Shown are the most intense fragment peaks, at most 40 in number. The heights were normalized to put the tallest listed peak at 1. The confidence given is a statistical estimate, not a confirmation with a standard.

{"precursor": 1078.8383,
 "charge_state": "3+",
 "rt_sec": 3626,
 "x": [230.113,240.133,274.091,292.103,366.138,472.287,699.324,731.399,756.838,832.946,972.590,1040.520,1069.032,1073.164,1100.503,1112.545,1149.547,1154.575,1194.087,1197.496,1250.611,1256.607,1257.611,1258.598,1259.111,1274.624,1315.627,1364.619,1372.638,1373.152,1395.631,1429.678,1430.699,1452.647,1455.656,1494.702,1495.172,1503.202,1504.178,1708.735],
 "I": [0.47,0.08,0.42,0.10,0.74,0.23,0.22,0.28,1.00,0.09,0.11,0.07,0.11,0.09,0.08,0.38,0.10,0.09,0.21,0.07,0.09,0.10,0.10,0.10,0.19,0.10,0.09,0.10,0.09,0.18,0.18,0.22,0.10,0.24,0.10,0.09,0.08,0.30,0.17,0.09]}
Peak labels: {"y7": 731.399, "y9": 972.590, "y15++": 832.946, "y19++": 1069.032, "y20++": 1112.545, "y21++": 1194.087, "y22++": 1258.598, "y23++": 1315.627, "y24++": 1372.638, "y25++": 1429.678, "y26++": 1503.202, "b2": 230.113, "y26-NH3++": 1494.702, "p-NH3+++": 1073.164, "y22++ isotope": 1259.111}
Candidate: TQFNNNEYSQ(+0.98)DLDAYNTKDKIGVELTGR (leaning, 80%)

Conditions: The material is from Homo sapiens. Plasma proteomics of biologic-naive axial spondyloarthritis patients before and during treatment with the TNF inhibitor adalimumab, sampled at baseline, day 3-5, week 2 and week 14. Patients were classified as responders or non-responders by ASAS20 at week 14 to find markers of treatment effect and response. The sample: material: depleted plasma; treatment: adalimumab; clinical group: axial spondyloarthritis, non-responder. For digestion, trypsin was used. The mass spectrometer was Q Exactive HF.